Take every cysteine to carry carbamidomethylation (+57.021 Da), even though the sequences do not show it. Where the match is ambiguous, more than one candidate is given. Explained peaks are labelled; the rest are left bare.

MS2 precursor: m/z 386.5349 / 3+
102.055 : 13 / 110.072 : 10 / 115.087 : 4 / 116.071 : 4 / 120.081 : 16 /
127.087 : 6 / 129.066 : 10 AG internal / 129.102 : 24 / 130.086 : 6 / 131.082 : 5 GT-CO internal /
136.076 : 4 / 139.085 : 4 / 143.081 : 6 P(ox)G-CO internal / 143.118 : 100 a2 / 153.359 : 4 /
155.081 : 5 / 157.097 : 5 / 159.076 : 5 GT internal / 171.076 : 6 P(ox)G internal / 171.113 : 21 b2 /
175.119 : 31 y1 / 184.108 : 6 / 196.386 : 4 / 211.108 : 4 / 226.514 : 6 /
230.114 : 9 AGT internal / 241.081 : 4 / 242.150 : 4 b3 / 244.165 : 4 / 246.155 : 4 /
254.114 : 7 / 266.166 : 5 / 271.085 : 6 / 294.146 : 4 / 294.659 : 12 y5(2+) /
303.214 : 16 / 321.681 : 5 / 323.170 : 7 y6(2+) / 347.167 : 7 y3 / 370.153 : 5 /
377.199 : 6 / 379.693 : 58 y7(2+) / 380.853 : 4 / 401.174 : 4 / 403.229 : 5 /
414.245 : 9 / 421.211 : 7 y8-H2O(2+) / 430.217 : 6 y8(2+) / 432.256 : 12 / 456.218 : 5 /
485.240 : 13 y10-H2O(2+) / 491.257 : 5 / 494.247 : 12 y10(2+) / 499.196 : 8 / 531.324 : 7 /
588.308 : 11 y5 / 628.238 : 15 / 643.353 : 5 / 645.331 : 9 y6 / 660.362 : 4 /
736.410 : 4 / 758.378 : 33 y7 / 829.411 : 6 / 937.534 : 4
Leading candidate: GIAGTP(ox)GP(ox)KGDR
Assignment confidence: 75%
Other possibilities: another sequence or form (confidence 25%)

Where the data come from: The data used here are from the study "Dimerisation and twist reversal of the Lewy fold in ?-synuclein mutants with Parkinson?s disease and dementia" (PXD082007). The sample material stems from Homo sapiens. Recorded for this sample: material: brain; extract: sarkosyl-insoluble fraction; clinical group: Parkinson's disease; method: label-free LC-MS/MS, Q Exactive Plus. Proteins were subjected to digestion with trypsin. Fragmentation type: HCD.